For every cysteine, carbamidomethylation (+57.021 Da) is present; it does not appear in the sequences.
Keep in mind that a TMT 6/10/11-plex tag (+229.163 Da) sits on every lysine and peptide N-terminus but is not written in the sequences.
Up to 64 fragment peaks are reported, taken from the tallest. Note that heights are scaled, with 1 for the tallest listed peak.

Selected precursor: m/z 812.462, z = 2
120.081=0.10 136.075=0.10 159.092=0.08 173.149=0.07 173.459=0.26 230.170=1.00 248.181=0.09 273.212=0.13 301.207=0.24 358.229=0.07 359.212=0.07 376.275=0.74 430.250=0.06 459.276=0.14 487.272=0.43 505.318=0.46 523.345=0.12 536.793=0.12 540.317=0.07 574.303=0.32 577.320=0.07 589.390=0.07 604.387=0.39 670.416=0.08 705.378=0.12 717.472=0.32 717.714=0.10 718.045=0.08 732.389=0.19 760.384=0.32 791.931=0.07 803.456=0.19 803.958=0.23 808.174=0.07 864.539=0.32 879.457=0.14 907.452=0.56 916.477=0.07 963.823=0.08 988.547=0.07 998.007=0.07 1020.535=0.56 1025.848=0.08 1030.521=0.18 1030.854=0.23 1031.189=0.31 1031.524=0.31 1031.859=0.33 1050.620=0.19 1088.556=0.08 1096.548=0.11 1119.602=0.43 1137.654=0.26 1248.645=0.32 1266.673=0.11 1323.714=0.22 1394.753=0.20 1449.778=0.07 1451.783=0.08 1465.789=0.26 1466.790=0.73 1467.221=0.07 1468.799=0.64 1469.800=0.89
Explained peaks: 376.275 [y1]; 505.318 [y2]; 604.387 [y3]; 717.472 [y4]; 864.539 [y5]; 1050.620 [y6]; 1137.654 [y7]; 1323.714 [y9]; 301.207 [b1]; 358.229 [b2]; 487.272 [b3]; 574.303 [b4]; 760.384 [b5]; 907.452 [b6]; 1020.535 [b7]; 1119.602 [b8]; 1248.645 [b9]; 273.212 [a1]; 459.276 [a3]; 732.389 [a5]; 879.457 [a6]; 803.456 [parent-H2O²⁺]; 120.081 [imm F]; 159.092 [imm W]; 230.170 [cleaved tag]; 803.958 [parent-H2O²⁺+i]
Leading candidate: AGESWFLVEK
Probability: 0.99
Modified residues: only the fixed ones | Elemental formula: C71[13C]8H120N14[15N]2O20 | Calculated monoisotopic mass: 1622.9074 Da | Intensity explained: 56% | Bond coverage: 9 of 9 | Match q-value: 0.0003 | From protein: Ubiquitin carboxyl-terminal hydrolase 11 (USP11, P51784) | Location: 98-107 | Protein's organism: Homo sapiens | Order not fixed by the main ion series: none
Probable co-eluting peptide: EAFQIYDKEASGYVDRDMFFK (4+, m/z 812.42): 430.250 [b2]; 523.345 [y2]; 577.320 [b3]; 670.416 [y3]; 705.378 [b4]; 916.477 [y5]; 1096.548 [b7]

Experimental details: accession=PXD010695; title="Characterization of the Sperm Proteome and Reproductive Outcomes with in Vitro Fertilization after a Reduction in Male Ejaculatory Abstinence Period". The sample was taken from Homo sapiens. Sample details: material: sperm from semen; clinical group: normal. For digestion, trypsin was used. Run on Orbitrap Fusion, fragmented with HCD.